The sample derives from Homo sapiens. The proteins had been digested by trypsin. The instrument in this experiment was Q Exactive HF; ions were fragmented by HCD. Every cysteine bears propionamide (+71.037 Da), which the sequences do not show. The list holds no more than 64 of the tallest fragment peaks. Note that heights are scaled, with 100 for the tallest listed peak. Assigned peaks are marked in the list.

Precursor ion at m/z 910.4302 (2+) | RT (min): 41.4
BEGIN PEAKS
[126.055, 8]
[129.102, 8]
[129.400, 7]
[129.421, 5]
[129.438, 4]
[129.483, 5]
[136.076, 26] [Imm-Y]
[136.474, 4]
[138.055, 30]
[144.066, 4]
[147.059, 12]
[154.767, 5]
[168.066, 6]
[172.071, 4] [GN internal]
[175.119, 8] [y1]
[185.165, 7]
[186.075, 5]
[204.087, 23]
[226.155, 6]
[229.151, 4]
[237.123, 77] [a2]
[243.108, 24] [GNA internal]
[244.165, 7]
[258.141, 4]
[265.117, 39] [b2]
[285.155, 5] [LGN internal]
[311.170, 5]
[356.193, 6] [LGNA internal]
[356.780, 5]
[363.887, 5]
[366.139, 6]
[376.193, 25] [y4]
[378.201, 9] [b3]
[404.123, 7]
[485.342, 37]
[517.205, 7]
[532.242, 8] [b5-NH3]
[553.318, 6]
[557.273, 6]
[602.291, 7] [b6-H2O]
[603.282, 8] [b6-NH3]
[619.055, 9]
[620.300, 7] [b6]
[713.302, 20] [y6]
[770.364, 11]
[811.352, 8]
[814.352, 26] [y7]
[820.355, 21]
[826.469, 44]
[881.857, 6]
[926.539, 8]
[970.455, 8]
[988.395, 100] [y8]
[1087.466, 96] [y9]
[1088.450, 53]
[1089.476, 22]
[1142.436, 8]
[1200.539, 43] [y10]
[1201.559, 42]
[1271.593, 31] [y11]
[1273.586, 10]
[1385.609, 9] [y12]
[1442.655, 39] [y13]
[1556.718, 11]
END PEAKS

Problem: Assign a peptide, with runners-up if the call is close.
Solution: TYLGNALVCTCYGGSR 0.99

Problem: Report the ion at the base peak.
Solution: The ion observed at m/z 988.395 is y8. It represents the last 8 residues (CTCYGGSR), charge 1+.